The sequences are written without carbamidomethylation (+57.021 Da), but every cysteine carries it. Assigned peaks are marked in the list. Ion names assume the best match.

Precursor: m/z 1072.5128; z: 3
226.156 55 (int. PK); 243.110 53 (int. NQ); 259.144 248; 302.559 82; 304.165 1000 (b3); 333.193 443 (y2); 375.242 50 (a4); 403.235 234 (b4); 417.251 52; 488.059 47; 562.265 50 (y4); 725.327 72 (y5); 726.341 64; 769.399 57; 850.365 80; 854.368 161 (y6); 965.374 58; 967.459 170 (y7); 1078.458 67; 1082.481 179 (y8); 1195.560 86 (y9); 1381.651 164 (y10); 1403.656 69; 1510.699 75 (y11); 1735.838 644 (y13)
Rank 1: GFVVLDSYNQELDPKEWLDIEYNDWK
ID confidence: 90%
Other candidates: -
Modified residues: none | Formula: C149H211N33O47 | Precursor mass error: +1.0 ppm | Matched intensity: 81% | Residues whose order the peaks leave open: G1-V3, L5-D13, P14-K15, N23-D24, W25-K26

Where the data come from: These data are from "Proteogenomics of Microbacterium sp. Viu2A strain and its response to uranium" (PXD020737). The sample was prepared from Microbacterium sp. The sample: strain: Viu2A. Digestion: trypsin. MS used: Q Exactive HF.